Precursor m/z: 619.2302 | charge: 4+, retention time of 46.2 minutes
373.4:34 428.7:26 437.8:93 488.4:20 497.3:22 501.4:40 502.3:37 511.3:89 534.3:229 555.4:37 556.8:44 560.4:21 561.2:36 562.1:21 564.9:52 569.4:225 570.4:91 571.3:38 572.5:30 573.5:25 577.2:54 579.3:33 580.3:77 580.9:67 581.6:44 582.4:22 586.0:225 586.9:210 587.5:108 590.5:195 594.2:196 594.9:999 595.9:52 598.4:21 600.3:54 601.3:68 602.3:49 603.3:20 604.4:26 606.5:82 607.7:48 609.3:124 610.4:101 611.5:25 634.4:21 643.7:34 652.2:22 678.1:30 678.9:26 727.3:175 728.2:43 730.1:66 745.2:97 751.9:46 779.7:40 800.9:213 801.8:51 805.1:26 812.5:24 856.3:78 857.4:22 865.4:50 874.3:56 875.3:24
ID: RIAC(cam)DEEFS(ph)DS(ph)EDEGEGGRR, fairly confident
PTMs: carbamidomethylation on C4, phosphorylation on S9 and phosphorylation on S11
Chemical formula: C90H142N30O46P2S
Monoisotopic mass: 2472.8890 Da
Precursor mass error: +1.1 ppm
Explained intensity: 33%
Backbone bonds with an ion: 4 of 19
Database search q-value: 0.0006
Organism: Mus musculus
Precursor neutral mass: 2472.892 Da
Stretches of unproven order: R1-C4, D5-E6, S9-R20
Peak assignments:
373.4 34 none
428.7 26 none
437.8 93 b7^2
488.4 20 none
497.3 22 none
501.4 40 b4
502.3 37 none
511.3 89 b8^2
534.3 229 y13^3
555.4 37 none
556.8 44 none
560.4 21 none
561.2 36 none
562.1 21 none
564.9 52 none
569.4 225 none
570.4 91 none
571.3 38 none
572.5 30 none
573.5 25 none
577.2 54 none
579.3 33 none
580.3 77 none
580.9 67 none
581.6 44 none
582.4 22 none
586.0 225 none
586.9 210 none
587.5 108 none
590.5 195 none
594.2 196 none
594.9 999 precursor-H3PO4^4
595.9 52 none
598.4 21 none
600.3 54 none
601.3 68 none
602.3 49 none
603.3 20 none
604.4 26 none
606.5 82 none
607.7 48 none
609.3 124 none
610.4 101 none
611.5 25 none
634.4 21 none
643.7 34 none
652.2 22 none
678.1 30 none
678.9 26 none
727.3 175 none
728.2 43 none
730.1 66 none
745.2 97 b6
751.9 46 none
779.7 40 none
800.9 213 y13^2
801.8 51 none
805.1 26 none
812.5 24 none
856.3 78 none
857.4 22 none
865.4 50 none
874.3 56 none
875.3 24 none

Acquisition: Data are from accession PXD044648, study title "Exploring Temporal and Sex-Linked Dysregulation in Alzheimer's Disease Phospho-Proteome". Origin (species): Mus musculus. Recorded for this sample: material: hippocampus; time: 9 months of age; extract: TiO2-enriched phosphopeptides. The peptides come from proteins digested with trypsin. Instrument and fragmentation method: LTQ Orbitrap Elite, CID. Low-resolution MS/MS; allow 0.5 m/z on fragment masses.